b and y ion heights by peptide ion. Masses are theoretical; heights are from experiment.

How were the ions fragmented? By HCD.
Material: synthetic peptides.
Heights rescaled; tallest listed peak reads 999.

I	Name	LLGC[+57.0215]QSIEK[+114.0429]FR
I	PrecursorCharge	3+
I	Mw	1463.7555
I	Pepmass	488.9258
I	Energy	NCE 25
175.1190(100)(y1)  227.1754(280)(b2)  282.6663(20)(y3^2)  284.1969(10)(b3)  322.1874(170)(y2)  347.1876(40)(y4^2)  403.7296(40)(y5^2)  444.2275(20)(b4)
511.2749(80)(y7^2)  564.3253(330)(y3)  572.2861(60)(b5)  591.2902(150)(y8^2)  619.8010(999)(y9^2)  659.3181(180)(b6)  676.3430(500)(y10^2)  693.3679(859)(y4)
772.4022(30)(b7)  806.4519(200)(y5)  893.4839(250)(y6)  901.4448(20)(b8)  1021.5425(130)(y7)

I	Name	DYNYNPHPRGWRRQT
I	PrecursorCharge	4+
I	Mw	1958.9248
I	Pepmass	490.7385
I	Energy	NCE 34
120.0655(40)(y1)  279.0975(90)(b2)  352.8652(30)(y8^3)  393.1405(30)(b3)  398.5515(40)(y9^3)  402.2172(20)(y6^2)  404.2252(10)(y3)  430.9024(440)(y10^3)
468.9167(230)(y11^3)  523.2712(509)(y12^3)  528.7941(90)(y8^2)  561.2855(999)(y13^3)  597.3236(40)(y9^2)  615.6399(30)(y14^3)  645.8500(230)(y10^2)  702.8714(100)(y11^2)
784.4031(20)(y12^2)

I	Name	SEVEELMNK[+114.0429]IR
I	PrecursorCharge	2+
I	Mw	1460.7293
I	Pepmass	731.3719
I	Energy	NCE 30
175.1190(410)(y1)  217.0819(909)(b2)  288.2030(170)(y2)  316.1503(300)(b3)  445.1929(170)(b4)  530.3409(150)(y3)  573.8004(160)(y8^2)  574.2355(180)(b5)
644.3839(639)(y4)  775.4243(999)(y5)  888.5084(699)(y6)  1017.5510(779)(y7)  1146.5936(659)(y8)  1245.6620(200)(y9)

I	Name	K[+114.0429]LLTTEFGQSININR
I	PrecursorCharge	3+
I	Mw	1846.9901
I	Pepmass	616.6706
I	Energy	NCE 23
175.1190(50)(y1)  289.1619(170)(y2)  315.1901(30)(y5^2)  356.2292(100)(b2)  358.7061(80)(y6^2)  400.7292(30)(b6^2)  402.2459(170)(y3)  422.7354(130)(y7^2)
451.2462(80)(y8^2)  469.3133(140)(b3)  474.2635(90)(b7^2)  502.7742(90)(b8^2)  516.2889(869)(y4)  524.7803(190)(y9^2)  566.8035(210)(b9^2)  570.3610(90)(b4)
589.3016(50)(y10^2)  610.3195(350)(b10^2)  629.3729(490)(y5)  639.8255(50)(y11^2)  666.8615(40)(b11^2)  671.4086(90)(b5)  690.3493(40)(y12^2)  716.4050(999)(y6)
723.8830(80)(b12^2)  746.8914(60)(y13^2)  780.4250(70)(b13^2)  800.4512(689)(b6)  844.4636(200)(y7)  901.4850(300)(y8)  947.5197(310)(b7)  1004.5411(230)(b8)
1048.5535(60)(y9)  1132.5997(120)(b9)  1219.6317(80)(b10)

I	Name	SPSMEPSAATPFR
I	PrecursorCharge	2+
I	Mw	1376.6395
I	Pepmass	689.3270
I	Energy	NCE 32
175.1190(30)(y1)  185.0921(130)(b2)  272.1241(190)(b3)  403.1646(50)(b4)  419.2401(70)(y3)  423.7271(70)(y8^2)  520.2878(40)(y4)  532.2072(120)(b5)
591.3250(50)(y5)  645.8110(90)(y12^2)  662.3621(50)(y6)  749.3940(60)(y7)  846.4468(999)(y8)  975.4894(280)(y9)  1106.5299(100)(y10)  1193.5619(140)(y11)

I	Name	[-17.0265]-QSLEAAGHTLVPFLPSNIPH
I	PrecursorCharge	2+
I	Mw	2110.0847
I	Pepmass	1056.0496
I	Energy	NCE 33
156.0768(320)(y1)  253.1295(999)(y2)  312.1554(20)(b3)  366.2136(30)(y3)  441.1980(70)(b4)  480.2565(30)(y4)  512.2351(70)(b5)  583.2722(40)(b6)
640.2937(40)(b7)  664.3413(180)(y6)  777.3526(160)(b8)  878.4003(280)(b9)  991.4843(270)(b10)  1021.5466(210)(y9)  1090.5527(779)(b11)  1120.6150(30)(y10)
1233.6990(20)(y11)  1334.6740(120)(b13)  1447.7579(130)(b14)  1745.8857(40)(b17)  1858.9697(40)(b18)

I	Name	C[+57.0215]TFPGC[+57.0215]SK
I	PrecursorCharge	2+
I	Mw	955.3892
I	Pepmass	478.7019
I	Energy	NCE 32
147.1128(120)(y1)  234.1448(50)(y2)  262.0856(200)(b2)  274.6285(120)(y5^2)  348.1627(30)(y6^2)  394.1755(100)(y3)  409.1540(40)(b3)  451.1969(160)(y4)
548.2497(999)(y5)  695.3181(400)(y6)  796.3658(50)(y7)